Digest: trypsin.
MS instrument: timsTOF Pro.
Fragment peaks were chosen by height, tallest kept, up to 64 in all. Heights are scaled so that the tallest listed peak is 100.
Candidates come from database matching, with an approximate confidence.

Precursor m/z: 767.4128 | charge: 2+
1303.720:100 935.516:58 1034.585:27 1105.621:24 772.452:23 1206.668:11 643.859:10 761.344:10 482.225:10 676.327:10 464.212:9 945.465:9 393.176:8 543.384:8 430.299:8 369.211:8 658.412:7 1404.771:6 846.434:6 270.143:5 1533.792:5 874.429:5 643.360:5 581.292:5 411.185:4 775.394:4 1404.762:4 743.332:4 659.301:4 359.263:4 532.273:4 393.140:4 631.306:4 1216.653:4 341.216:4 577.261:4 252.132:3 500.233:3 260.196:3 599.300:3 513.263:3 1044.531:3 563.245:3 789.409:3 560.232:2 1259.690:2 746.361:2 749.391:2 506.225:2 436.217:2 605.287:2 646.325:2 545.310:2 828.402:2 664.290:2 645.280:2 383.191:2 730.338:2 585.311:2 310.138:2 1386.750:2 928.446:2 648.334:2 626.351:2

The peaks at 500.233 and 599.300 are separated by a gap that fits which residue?
Here the gap is 99.067, a match for valine (V) with its residue mass of 99.068.

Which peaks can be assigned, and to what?
y2 = 260.196, y3 = 359.263, y4 = 430.299, y5 = 543.384, y6 = 658.412, y7 = 772.452, y8 = 935.516, y9 = 1034.585, y10 = 1105.621, y11 = 1206.668, y12 = 1303.720, y13 = 1404.771, b5 = 500.233, b6 = 599.300, y12-H2O++ = 643.360, y13-H2O = 1386.750, b3-H2O = 310.138, b4-H2O = 411.185, b5-H2O = 482.225, b6-H2O = 581.292, internal-PTA-H2O = 252.132, internal-PTA = 270.143, internal-PTAV = 369.211, internal-YND = 393.140, internal-YNDI = 506.225, internal-PTAVY = 532.273

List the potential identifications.
ETPTAVYNDIAVLK
Certainty: 99%
Alternatives: none

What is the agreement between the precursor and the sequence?
The error is +1.6 ppm, given a calculated m/z of 767.4116.

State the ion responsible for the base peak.
mz=1303.720; ion=y12; description=the last 12 residues (PTAVYNDIAVLK), charge 1+

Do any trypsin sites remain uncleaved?
None.